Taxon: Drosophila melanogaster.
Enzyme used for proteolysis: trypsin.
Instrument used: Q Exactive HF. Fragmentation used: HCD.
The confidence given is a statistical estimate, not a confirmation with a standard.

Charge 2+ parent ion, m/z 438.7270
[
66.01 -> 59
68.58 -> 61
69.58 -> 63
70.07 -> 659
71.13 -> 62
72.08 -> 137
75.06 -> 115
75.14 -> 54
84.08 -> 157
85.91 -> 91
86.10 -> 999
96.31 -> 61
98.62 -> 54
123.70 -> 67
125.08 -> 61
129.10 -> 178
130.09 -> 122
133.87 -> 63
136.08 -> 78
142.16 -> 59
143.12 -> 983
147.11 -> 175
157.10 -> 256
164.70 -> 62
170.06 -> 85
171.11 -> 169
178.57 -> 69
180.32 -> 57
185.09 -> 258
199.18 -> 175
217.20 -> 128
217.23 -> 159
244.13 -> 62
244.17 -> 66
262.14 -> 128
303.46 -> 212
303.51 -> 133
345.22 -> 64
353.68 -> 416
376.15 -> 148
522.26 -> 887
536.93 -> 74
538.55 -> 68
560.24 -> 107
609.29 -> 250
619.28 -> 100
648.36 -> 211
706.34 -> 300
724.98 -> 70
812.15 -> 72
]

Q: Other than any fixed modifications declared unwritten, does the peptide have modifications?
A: No modifications to list.

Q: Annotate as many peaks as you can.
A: y1 at 147.11; y2 at 262.14; y4 at 522.26; y5 at 609.29; y6 at 706.34; y6++ at 353.68; b2 at 171.11; y1-H2O at 129.10; y1-NH3 at 130.09; y2-H2O at 244.13; a2 at 143.12; PS-CO internal at 157.10; PS internal at 185.09; PYD internal at 376.15; PSPYD internal at 560.24; immonium P at 70.07; immonium K-NH3 at 84.08; immonium L/I at 86.10; immonium Y at 136.08

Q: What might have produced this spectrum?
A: GIPSPYDK (0.99)

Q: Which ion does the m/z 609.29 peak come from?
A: The annotation at m/z 609.29 is y5, which stands for the last 5 residues (SPYDK), charge 1+.

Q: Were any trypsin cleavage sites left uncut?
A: The peptide contains none.

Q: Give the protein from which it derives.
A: Large ribosomal subunit protein uL13 (RpL13A, Q9VNE9), residues 109 to 116.